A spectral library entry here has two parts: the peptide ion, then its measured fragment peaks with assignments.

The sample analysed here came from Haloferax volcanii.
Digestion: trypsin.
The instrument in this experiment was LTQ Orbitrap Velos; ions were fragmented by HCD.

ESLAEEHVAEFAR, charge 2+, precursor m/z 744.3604
102.0547	103	a1
110.0712	419	H immonium
120.0810	77	F immonium
157.1340	46	internal-LA-CO
158.0928	60	y1-NH3
169.0970	58	?
171.0766	122	?
173.1285	104	internal-SL-CO
175.1187	383	y1
181.0612	72	?
185.1283	82	internal-LA
189.0870	227	a2
199.0712	393	b2-H2O
201.0870	263	internal-AE
201.1244	85	internal-SL
209.1396	110	internal-HV-CO
217.0818	415	b2
229.1291	62	y2-NH3
237.1347	127	internal-HV
246.1562	93	y2
249.0978	92	internal-EH-H2O
259.0914	59	internal-EE
266.1490	125	?
267.1092	169	internal-EH
284.1605	68	?
294.1445	127	?
300.1544	49	internal-VAE
312.1553	542	b3-H2O
330.1658	158	b3
366.1758	75	internal-EHV
376.1977	77	y3-NH3
378.1403	109	internal-EEH-H2O
383.1920	116	b4-H2O
393.2245	344	y3
396.1498	159	internal-EEH
401.2028	96	b4
415.2193	194	y7^2
437.2144	43	internal-EHVA
439.1949	44	?
467.1860	122	internal-AEEH
479.7365	66	y8^2
495.2175	54	internal-EEHV
522.2675	143	y4
535.2595	49	y9-H2O^2
548.2409	49	?
566.2549	134	?
579.7831	189	y10^2
580.2753	61	?
593.3046	999	y5
636.3235	67	y11^2
637.2987	45	?
692.3722	817	y6
695.2969	45	?
766.3419	54	?
768.3590	66	?
778.3503	57	?
796.3497	82	b7
829.4316	794	y7
940.4597	92	y8-H2O
958.4741	576	y8
1069.5096	95	y9-H2O
1087.5167	604	y9
1158.5555	713	y10
1271.6334	84	y11
Confidence: 0.99

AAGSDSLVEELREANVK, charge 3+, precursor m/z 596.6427
101.0713	48	internal-AG-CO
115.0866	999	a2
117.0661	47	internal-GS-CO
129.0659	76	internal-AG
129.1023	170	y1-H2O
130.0860	185	y1-NH3
143.0815	531	b2
145.0611	121	internal-GS
147.1129	292	y1
157.0602	76	?
173.1283	189	internal-SL-CO
175.0713	68	internal-SD-CO
185.1643	64	internal-LV-CO
200.1034	125	b3
201.1231	137	internal-SL
203.0663	155	internal-SD
213.1592	50	internal-LV
229.1177	57	internal-VE
242.0786	129	internal-GSD-H2O
246.1815	136	y2
260.0872	78	internal-GSD
272.0885	86	internal-SDS-H2O
290.0973	117	internal-SDS
298.1393	140	internal-DSL-H2O
302.0996	58	?
316.1518	60	internal-DSL
329.1105	142	?
347.1198	225	internal-GSDS
360.2233	53	y3
414.1951	92	internal-EANV
431.2625	63	y4
432.2090	110	?
442.1941	83	?
482.2336	48	?
544.2936	120	y9^2
593.8244	306	y10^2
650.3635	85	y11^2
658.2905	54	?
693.8862	137	y12^2
713.3600	55	?
716.4019	95	y6
751.3926	50	y13^2
823.4271	99	y15^2
824.4194	133	?
829.4907	231	y7
842.3957	122	?
889.8636	72	?
916.4318	53	?
941.4759	186	?
958.5337	257	y8
1012.5427	77	?
1054.5598	71	?
1058.5449	84	?
1069.5577	85	y9-H2O
1070.5564	143	y9-NH3
1087.5741	638	y9
1141.5980	63	?
1169.6067	65	y10-NH3
1186.6417	553	y10
1299.7249	85	y11
1300.7086	65	?
1386.7433	68	y12
1400.6758	137	?
1471.7537	63	?
Confidence: 0.99